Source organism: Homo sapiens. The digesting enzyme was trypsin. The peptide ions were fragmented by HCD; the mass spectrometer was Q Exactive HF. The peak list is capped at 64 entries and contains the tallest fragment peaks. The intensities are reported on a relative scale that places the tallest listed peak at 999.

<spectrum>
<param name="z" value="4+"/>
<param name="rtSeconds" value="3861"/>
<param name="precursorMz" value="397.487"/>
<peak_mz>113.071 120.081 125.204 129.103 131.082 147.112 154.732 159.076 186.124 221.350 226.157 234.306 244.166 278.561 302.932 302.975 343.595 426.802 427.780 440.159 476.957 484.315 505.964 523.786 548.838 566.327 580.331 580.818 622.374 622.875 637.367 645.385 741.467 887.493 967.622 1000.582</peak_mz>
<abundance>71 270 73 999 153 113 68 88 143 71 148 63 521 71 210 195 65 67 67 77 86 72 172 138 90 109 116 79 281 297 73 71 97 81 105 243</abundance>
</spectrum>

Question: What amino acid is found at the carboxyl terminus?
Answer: Lysine [K].

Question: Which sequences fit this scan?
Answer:
1. ASGKFELLDRILPK, 0.99

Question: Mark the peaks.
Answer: 147.112 (y(1)); 244.166 (y(2)); 741.467 (y(6)); 427.780 (y(7)++); 967.622 (y(8)); 484.315 (y(8)++); 548.838 (y(9)++); 622.374 (y(10)++); 476.957 (y(12)+++); 505.964 (y(13)+++); 159.076 (b(2)); 129.103 (y(1)-H2O); 226.157 (y(2)-H2O); 131.082 (a(2)); 120.081 (immonium F); 622.875 (y(10)++ 13C)

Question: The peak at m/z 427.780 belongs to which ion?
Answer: Identity of m/z 427.780: y(7)++ - the last 7 residues (LDRILPK), charge 2+.

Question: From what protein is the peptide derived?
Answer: SWI/SNF-related matrix-associated actin-dependent regulator of chromatin subfamily A member 2 (SMARCA2, P51531), residues 1048 to 1061; number of other genes with the same peptide: 1.

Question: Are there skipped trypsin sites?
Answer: 2 missed: after K4 and R10.

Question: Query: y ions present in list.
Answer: y1, y2, y6, y7, y8, y9, y10, y12 and y13.